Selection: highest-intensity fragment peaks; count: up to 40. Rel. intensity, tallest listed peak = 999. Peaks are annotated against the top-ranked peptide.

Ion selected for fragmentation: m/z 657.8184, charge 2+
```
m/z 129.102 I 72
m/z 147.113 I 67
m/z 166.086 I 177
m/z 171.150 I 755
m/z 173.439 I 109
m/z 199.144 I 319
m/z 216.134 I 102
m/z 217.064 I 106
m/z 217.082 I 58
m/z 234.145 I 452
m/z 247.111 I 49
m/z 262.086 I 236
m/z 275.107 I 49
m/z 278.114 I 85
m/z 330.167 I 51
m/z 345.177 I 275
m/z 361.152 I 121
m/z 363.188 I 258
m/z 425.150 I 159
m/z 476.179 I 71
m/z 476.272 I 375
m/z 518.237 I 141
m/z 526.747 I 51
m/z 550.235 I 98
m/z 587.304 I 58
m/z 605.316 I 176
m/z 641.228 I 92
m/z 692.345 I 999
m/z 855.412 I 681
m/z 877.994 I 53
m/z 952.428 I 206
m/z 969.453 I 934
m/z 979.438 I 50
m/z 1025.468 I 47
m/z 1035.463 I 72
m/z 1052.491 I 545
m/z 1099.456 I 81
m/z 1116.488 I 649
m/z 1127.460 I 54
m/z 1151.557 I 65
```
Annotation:
147.113,y1 +K
234.145,y2 +S
363.188,y3 +E
476.272,y4 +I
605.316,y5 +E
692.345,y6 +S
855.412,y7 +Y
969.453,y8 +N
1116.488,y9 +M(+15.99)
199.144,b2 +VV
129.102,y1-H2O
216.134,y2-H2O
345.177,y3-H2O
587.304,y5-H2O
1052.491,y9-CH4SO
1099.456,y9-NH3
550.235,y9-NH3^2+
1151.557,y10-CH4SO
171.150,a2
217.082,internal-SE
247.111,internal-VM(+15.99)
262.086,internal-M(+15.99)N
278.114,internal-NY
330.167,internal-SEI
361.152,internal-VM(+15.99)N
425.150,internal-M(+15.99)NY
Proposed peptide: VVM(+15.99)NYSEIESK, probability 99%
Molecular formula: C56H91N13O21S; Calculated monoisotopic mass: 1313.6173 Da; Matched intensity: 86%; From protein: Clathrin interactor 1 (CLINT1, Q14677); Neutral mass: 1313.622 Da

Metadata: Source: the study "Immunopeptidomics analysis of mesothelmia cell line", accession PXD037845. The biological material was derived from Homo sapiens. HLA class I immunopeptidome of a patient-derived epithelioid mesothelioma cell line, explored to find candidate tumor antigens (cancer testis antigens, endogenous retrovirus-derived and modified peptides) for vaccines. HLA-I peptides were immunoprecipitated from one cell line and fractionated into 10 pooled RP-HPLC fractions, each analysed by LC-MS/MS. Cryomilled cells lysed in IGEPAL buffer; HLA-I complexes captured with W6/32 antibody, eluted with 10% acetic acid, RP-HPLC fractionated into 48 fractions concatenated to 10; nanoLC C18 Orbitrap Fusion DDA, HCD, no enzyme. The peptides under study were measured in the absence of a protease digestion step. Acquired on Orbitrap Fusion.